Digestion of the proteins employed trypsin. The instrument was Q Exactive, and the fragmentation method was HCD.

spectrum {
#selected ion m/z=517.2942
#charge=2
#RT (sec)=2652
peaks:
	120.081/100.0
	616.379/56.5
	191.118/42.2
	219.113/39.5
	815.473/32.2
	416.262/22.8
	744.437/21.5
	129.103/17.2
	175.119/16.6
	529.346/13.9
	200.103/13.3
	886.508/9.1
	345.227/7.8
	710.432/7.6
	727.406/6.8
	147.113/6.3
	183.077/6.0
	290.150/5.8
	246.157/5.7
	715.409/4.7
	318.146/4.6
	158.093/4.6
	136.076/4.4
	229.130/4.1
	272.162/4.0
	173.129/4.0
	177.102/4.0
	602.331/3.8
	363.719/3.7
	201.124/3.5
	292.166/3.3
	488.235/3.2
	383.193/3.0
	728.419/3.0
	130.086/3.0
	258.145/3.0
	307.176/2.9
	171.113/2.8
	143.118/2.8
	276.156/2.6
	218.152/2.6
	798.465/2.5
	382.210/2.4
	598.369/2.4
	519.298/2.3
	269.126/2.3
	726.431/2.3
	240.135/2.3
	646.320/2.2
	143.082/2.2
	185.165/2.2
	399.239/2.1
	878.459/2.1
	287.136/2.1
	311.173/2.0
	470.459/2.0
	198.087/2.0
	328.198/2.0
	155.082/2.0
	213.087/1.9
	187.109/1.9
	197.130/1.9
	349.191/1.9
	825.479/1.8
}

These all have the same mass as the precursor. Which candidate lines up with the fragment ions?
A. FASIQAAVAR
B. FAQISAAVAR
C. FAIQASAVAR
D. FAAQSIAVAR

It's D: FAAQSIAVAR.

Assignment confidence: confident, 99%
Assignments: {"120.081": "Imm-F", "143.082": "int. AA", "143.118": "int. AV-CO", "158.093": "y1-NH3", "171.113": "int. AV", "173.129": "int. SI-CO", "175.119": "y1", "191.118": "a2", "200.103": "int. AQ", "201.124": "int. SI", "219.113": "b2", "229.130": "y2-NH3", "246.157": "y2", "269.126": "int. AQS-H2O", "272.162": "int. SIA", "287.136": "int. AQS", "290.150": "b3", "328.198": "y3-NH3", "345.227": "y3", "363.719": "y7-H2O^2+", "399.239": "y4-NH3", "416.262": "y4", "529.346": "y5", "598.369": "y6-H2O", "616.379": "y6", "726.431": "y7-H2O", "727.406": "y7-NH3", "744.437": "y7", "815.473": "y8", "886.508": "y9"}